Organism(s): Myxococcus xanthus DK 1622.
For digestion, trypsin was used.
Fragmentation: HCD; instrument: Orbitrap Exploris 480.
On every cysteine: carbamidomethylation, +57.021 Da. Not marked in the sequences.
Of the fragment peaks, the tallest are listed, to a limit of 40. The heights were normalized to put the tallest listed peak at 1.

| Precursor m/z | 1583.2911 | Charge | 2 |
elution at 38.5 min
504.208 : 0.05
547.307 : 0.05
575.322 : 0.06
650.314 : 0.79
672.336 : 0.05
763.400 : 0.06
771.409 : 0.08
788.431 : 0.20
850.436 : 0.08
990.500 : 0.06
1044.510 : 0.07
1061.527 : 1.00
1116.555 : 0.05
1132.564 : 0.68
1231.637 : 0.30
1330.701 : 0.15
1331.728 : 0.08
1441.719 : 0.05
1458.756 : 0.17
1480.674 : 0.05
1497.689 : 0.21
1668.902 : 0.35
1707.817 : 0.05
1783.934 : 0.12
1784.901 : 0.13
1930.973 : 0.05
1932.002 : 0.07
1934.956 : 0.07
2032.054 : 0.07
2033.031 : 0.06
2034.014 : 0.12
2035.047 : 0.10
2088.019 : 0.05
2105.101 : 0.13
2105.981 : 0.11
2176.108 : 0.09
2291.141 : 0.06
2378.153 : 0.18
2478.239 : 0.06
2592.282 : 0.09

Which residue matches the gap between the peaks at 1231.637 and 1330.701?
The match is valine (V): gap 99.064, residue mass 99.068.

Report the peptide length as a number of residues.
30 amino acid residues.

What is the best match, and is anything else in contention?
AGISFVNVSDGSTFDPIQVVAPNSLPNYEK [very high]

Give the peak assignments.
1061.53 y(9) | 650.31 y(5) | 1132.56 y(10) | 1668.90 y(15) | 1231.64 y(11) | 1497.69 b(15) | 788.43 b(8) | 2378.15 y(22) | 1458.76 y(13) | 1330.70 y(12) | 1783.93 y(16) | 2034.01 b(20) | 2176.11 y(20) | 850.44 y(7) | 771.41 b(8)-NH3 | 1044.51 y(9)-NH3 | 1934.96 b(19) | 2032.05 y(18) | 575.32 b(6) | 2291.14 y(21) | 763.40 y(6) | 990.50 b(10) | 2088.02 b(21)-NH3 | 1707.82 b(17) | 1441.72 y(13)-NH3 | 1480.67 b(15)-NH3 | 672.34 b(7)-NH3 | 504.21 PNYE internal | 1930.97 y(17)

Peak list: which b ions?
b6, b8, b10, b15, b17, b19 and b20.

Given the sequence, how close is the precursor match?
The m/z should be 1583.2906 in theory, so the error is +0.3 ppm.

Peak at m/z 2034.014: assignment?
The annotation at m/z 2034.014 is b(20), which stands for the first 20 residues (AGISFVNVSDGSTFDPIQVV), charge 1+.

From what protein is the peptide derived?
Asparagine--tRNA ligase (asnS, Q1DA04), residues 34 to 63.